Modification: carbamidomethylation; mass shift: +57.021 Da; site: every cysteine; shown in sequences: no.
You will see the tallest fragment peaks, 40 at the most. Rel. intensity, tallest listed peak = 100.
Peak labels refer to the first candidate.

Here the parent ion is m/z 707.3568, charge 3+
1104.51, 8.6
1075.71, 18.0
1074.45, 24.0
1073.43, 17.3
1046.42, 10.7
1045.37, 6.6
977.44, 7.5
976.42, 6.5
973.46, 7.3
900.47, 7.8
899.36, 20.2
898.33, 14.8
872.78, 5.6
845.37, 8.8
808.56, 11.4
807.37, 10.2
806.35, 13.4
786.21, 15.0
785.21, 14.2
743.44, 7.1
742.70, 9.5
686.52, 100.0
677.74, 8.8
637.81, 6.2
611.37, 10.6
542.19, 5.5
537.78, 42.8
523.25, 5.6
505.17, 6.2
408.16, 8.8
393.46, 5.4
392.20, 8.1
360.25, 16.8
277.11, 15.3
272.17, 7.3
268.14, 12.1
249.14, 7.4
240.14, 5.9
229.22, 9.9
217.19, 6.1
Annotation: 686.52 [y12++] | 808.56 [y14++] | 229.22 [b2+] | 742.70 [y13++] | 845.37 [y7+] | 1104.51 [y9+] | 272.17 [y2+] | 637.81 [y11++] | 505.17 [b4+] | 872.78 [y15++]
Peptide: LDFEMIPGIMQSTQEKPR
Estimated confidence: near certain
PTMs: none; Formula: C92H150N24O29S2; Theoretical neutral mass: 2119.0442 Da; Error: +2.1 ppm; Matched intensity: 33%; Bonds covered: 9 of 17; From protein: Polyketide biosynthesis 3-hydroxy-3-methylglutaryl-ACP synthase PksG (pksG, P40830); Residues: 386-403; Species: Bacillus subtilis; Neutral mass: 2119.049 Da; Stretches of unproven order: L1-D2, G8-I9, M10-Q11, S12-K16, P17-R18

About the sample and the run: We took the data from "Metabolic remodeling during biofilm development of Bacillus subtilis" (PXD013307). Taxon: Bacillus subtilis subsp. subtilis NCIB 3610 = ATCC 6051 = DSM 10. Sample details: strain: NCIB 3610; material: pellicle biofilm cells; time: 28 h. Digestion: trypsin. The fragments were produced by HCD. MS2 resolution: low (0.5 m/z tolerance).